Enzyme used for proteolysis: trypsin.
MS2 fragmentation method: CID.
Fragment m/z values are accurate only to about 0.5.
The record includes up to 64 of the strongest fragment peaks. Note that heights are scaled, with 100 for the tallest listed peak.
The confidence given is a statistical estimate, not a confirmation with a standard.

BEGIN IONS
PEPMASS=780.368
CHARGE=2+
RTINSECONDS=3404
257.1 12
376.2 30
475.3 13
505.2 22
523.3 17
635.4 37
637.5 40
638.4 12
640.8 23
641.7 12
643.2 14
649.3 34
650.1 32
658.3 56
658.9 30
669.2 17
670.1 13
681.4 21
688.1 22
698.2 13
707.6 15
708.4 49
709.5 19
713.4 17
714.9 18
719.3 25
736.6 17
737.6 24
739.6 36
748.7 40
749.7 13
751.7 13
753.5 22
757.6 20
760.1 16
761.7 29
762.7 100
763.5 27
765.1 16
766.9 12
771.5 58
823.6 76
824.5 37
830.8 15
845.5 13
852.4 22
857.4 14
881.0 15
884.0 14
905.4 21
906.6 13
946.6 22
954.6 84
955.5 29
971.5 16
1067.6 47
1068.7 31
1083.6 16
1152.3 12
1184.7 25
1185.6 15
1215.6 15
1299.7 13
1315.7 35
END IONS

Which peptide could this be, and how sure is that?
LMTM(ox)LMDANFTQK
Estimated confidence: very likely
Other candidates: LM(ox)TMLMDANFTQK (long shot)
The doubt is over which residue is modified.

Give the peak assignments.
y8 at 954.6; y7 at 823.6; parent-H2O++ at 771.5; y11++ at 658.3; y6 at 708.4; y9 at 1067.6; y5 at 637.5; y7 13C at 824.5; y11 at 1315.7; y9 13C at 1068.7; y8 13C at 955.5; b10 at 1184.7; b6 at 737.6; b7 at 852.4; b8-H2O at 905.4; y6 13C at 709.5; y4 at 523.3; b10 13C at 1185.6; b4-H2O at 475.3; b8-H2O 13C at 906.6; y5 13C at 638.4

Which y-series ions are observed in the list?
y4, y5, y6, y7, y8, y9 and y11.

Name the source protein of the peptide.
PTS system, fructose-specific IIC component (SAMN02745229_00588, A0A1M5TQ28, Butyrivibrio fibrisolvens), residues 120 to 132.

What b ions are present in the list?
b6, b7 and b10.